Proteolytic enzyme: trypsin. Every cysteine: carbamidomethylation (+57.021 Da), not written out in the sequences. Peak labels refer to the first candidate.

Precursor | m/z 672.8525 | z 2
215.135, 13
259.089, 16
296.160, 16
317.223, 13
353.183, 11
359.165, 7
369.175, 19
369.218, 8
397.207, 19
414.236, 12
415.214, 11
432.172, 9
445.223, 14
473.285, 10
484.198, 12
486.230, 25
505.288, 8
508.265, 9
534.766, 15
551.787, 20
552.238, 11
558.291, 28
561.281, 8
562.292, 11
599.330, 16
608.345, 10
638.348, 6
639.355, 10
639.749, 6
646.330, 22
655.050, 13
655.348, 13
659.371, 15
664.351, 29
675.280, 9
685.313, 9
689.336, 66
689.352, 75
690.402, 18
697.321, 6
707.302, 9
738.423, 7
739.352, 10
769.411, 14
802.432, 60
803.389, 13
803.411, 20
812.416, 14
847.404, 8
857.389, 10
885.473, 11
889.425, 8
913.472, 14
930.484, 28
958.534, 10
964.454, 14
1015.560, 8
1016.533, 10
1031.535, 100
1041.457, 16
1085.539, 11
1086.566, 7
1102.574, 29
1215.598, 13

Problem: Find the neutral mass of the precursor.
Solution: Evaluating 2 × (m/z − 1.00728) gives 1343.690 Da.

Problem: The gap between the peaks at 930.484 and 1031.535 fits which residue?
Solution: The gap equals 101.051 and corresponds to threonine (T), which has a residue mass of 101.048.

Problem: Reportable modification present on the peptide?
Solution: The answer is no.

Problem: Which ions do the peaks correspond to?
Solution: {"y9": 1031.54, "y6": 689.35, "y7": 802.43, "y10": 1102.57, "prec-NH3++": 664.35, "y8": 930.48, "y10++": 551.79, "b4-H2O": 397.21, "b3-H2O": 296.16, "y11-H2O++": 599.33, "y8-NH3": 913.47, "a2": 215.14, "y3": 317.22, "int. LATQ": 414.24, "b4": 415.21, "y10-NH3": 1085.54, "y5": 561.28, "b6-H2O": 638.35}

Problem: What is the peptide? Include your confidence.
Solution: ELATQIQDEAVK
ID confidence: 99%

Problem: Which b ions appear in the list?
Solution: b4.